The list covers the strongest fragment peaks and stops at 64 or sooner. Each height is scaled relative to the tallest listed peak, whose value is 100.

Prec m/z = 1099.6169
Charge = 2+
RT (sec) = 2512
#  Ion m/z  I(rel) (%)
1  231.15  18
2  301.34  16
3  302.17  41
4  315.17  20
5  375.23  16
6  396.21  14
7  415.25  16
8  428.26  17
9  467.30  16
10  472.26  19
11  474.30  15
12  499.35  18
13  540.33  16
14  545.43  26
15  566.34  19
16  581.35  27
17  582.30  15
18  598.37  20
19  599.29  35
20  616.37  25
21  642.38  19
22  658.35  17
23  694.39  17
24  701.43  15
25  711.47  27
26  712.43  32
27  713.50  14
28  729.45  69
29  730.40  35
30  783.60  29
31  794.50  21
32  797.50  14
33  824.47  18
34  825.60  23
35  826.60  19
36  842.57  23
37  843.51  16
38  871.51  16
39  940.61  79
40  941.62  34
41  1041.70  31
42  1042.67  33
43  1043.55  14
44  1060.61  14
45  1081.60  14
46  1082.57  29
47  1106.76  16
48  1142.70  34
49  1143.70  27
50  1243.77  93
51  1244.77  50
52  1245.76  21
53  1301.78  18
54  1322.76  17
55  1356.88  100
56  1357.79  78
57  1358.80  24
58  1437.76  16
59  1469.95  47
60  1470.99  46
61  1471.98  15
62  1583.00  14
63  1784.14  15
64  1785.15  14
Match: TEAISNLIITTTPNAIAVLDK
Confidence: 0.99
Competing matches: none
Modified residues: none
Molecular formula: C97H168N24O33
Precursor error: -0.6 ppm
Bond coverage: 13 of 20
Labelled peaks: y3 (375.23), y5 (545.43), y6 (658.35), y9 (940.61), y10 (1041.70), y11 (1142.70), y12 (1243.77), y13 (1356.88), y14 (1469.95), y15 (1583.00), y17 (1784.14), b2 (231.15), b3 (302.17), b4 (415.25), b6 (616.37), b8 (842.57), b6-H2O (598.37), b6-NH3 (599.29), b7-NH3 (712.43), b8-H2O (824.47), a7 (701.43), y4 or a5 (474.30), b7-H2O or y7-H2O (711.47), b7 or y7 (729.45), y8-H2O or b8-NH3 (825.60), b7-NH3 iso1 (713.50), y9 iso1 (941.62), y11 iso1 (1143.70), y12 iso1 (1244.77), y13 iso1 (1357.79), y14 iso1 (1470.99), y17 iso1 (1785.15)

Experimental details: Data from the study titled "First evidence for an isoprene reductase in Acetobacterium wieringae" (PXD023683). Sample details: organism: enrichment culture (Acetobacterium wieringae and Comamonas sp.); material: cells; medium: H2/bicarbonate minimal medium; treatment: no isoprene; time: 10 days. Enzymatic digestion was performed using trypsin. The peptide ions were fragmented by HCD; the mass spectrometer was Orbitrap Fusion Lumos. Low-resolution MS/MS; allow 0.5 m/z on fragment masses.